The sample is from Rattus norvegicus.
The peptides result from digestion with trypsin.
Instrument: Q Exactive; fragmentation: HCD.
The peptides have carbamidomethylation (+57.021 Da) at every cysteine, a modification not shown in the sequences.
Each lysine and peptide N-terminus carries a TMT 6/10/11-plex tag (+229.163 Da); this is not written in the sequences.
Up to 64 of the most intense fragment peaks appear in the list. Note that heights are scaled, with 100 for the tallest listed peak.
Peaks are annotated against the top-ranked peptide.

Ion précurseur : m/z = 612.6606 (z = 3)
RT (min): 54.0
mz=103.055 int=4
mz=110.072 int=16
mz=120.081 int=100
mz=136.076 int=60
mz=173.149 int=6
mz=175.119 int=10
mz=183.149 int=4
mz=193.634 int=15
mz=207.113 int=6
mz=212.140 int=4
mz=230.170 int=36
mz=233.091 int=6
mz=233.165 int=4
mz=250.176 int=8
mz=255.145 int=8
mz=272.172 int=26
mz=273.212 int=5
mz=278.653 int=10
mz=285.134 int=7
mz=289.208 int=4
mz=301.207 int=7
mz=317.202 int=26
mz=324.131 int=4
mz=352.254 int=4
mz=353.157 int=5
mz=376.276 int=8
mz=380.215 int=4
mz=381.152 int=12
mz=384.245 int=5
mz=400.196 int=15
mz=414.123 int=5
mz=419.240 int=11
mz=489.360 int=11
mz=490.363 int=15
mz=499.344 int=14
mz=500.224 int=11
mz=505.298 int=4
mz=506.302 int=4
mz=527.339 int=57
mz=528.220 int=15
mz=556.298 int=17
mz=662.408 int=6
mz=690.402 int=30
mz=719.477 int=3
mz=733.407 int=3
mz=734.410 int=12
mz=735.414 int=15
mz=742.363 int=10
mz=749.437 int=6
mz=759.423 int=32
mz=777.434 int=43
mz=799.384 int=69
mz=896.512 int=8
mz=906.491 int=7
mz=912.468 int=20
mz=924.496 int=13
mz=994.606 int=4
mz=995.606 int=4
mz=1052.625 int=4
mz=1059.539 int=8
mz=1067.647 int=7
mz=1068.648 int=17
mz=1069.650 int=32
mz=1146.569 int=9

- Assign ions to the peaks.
  175.119 y1, 272.172 y2, 419.240 y3, 556.298 y4, 278.653 y4²⁺, 742.363 y6, 799.384 y7, 400.196 y7²⁺, 912.468 y8, 1059.539 y9, 1146.569 y10, 317.202 b1, 527.339 b3, 690.402 b4, 777.434 b5, 924.496 b6, 255.145 y2-NH3, 759.423 b5-H2O, 906.491 b6-H2O, 289.208 a1, 499.344 a3, 662.408 a4, 749.437 a5, 896.512 a6, 285.134 internal HF, 324.131 internal GEH, 381.152 internal GGEH, 110.072 imm H, 120.081 imm F, 136.076 imm Y, 230.170 tag ion

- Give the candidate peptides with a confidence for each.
  SPIYSFIGGEHFPR, high